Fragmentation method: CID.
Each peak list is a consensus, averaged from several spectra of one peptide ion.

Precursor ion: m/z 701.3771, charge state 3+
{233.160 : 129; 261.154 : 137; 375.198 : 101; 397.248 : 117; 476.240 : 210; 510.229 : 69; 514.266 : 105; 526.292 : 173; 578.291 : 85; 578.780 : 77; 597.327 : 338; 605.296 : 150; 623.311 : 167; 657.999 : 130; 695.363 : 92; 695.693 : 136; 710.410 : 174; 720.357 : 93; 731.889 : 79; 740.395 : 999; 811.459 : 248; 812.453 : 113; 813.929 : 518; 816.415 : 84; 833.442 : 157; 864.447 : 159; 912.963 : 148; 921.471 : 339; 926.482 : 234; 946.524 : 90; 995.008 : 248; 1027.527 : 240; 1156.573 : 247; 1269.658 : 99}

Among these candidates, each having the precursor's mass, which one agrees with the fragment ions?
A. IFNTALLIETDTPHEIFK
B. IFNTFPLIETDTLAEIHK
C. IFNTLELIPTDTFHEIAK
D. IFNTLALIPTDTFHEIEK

Choice B (IFNTFPLIETDTLAEIHK). Matched b and y ions by option: 7 for A, 23 for B, 8 for C and 7 for D.

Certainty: 0.99
Peak labels: {"a2": 233.160, "b2": 261.154, "b3": 375.198, "y3": 397.248, "b4": 476.240, "int. FNTF": 510.229, "y9 2+": 514.266, "y4": 526.292, "y10 2+": 578.780, "y5": 597.327, "b5-H2O": 605.296, "b5": 623.311, "p-H2O 3+": 695.363, "p-NH3 3+": 695.693, "y6": 710.410, "b6": 720.357, "y13-NH3 2+": 731.889, "y13 2+": 740.395, "y7": 811.459, "y7 13C": 812.453, "y14 2+": 813.929, "b7-NH3": 816.415, "b7": 833.442, "y15 2+": 864.447, "y16-NH3 2+": 912.963, "y16 2+": 921.471, "y8": 926.482, "b8": 946.524, "y17 2+": 995.008, "y9": 1027.527, "y10": 1156.573, "y11": 1269.658}